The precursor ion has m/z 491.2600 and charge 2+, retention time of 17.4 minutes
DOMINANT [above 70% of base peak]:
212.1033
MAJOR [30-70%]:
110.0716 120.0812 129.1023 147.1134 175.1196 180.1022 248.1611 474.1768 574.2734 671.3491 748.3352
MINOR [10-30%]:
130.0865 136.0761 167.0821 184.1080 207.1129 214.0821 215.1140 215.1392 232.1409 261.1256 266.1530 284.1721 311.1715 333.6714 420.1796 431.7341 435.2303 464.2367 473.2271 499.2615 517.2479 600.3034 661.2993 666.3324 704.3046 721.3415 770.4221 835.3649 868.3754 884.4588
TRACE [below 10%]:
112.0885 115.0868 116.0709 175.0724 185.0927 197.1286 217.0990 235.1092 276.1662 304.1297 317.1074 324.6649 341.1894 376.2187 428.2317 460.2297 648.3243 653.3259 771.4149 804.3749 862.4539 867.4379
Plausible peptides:
1. PNVATASGHK (99%)
Modified residues: none | Chemical formula: C41H68N14O14 | Theoretical neutral mass: 980.5039 Da | Matched intensity: 42% | Backbone bonds with an ion: 9 of 9 | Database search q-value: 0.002 | Protein's organism: Bombyx mori | Peptide ends: one end was not made by the enzyme | Residues the ladder does not order: none
Marked peaks: 110.0716 [H immonium], 129.1023 [y1-H2O], 130.0865 [y1-NH3], 147.1134 [y1], 184.1080 [a2], 212.1033 [b2], 284.1721 [y2], 311.1715 [b3], 341.1894 [y3], 428.2317 [y4], 499.2615 [y5], 600.3034 [y6], 653.3259 [y7-H2O], 671.3491 [y7], 770.4221 [y8], 867.4379 [y9-NH3], 884.4588 [y9]

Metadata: The biological source of the sample is Bombyx mori. Experimental condition: material: whole animal; time: pupa, day 3 post-pupation; stage: pupa. Protease used: trypsin. Note that the data were acquired on Orbitrap Exploris 480 with HCD fragmentation.